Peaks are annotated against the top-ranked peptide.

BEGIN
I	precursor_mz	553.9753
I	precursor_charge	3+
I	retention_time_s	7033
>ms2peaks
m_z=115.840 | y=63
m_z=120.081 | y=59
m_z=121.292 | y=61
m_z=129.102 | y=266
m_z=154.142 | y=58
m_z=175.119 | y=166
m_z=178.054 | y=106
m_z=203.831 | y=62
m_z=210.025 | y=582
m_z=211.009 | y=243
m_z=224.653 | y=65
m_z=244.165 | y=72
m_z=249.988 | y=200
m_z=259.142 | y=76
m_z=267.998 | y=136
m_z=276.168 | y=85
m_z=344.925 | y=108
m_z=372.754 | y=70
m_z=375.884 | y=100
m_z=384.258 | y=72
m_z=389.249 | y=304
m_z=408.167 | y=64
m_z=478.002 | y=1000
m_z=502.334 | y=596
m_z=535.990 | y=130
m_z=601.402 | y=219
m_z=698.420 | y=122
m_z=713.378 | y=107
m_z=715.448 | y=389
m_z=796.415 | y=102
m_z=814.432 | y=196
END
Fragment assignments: y1 +R at 175.12; y2 +T at 276.17; y3 +L at 389.25; y4 +L at 502.33; y5 +V at 601.40; y6 +N at 715.45; b4 at 384.26; b7 +DVD at 713.38; b8 +T at 814.43; y2-17 at 259.14; y6-17 at 698.42; b8-18 at 796.42; a2 at 129.10
Assignment: GVKVDVDTMNVLLTR
P(correct): 99%
Elemental formula: C71H126N20O23S
Monoisotopic mass: 1658.9025 Da
Mass error: +0.9 ppm
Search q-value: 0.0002
Observed mass: 1658.904 Da
Order not shown by the fragments: G1-V4, D5-D7

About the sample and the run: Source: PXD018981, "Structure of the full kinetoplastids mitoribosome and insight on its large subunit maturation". Species in the dataset: Leishmania tarentolae and Trypanosoma cruzi cruzi. Proteins were subjected to digestion with trypsin. Measured on Q Exactive.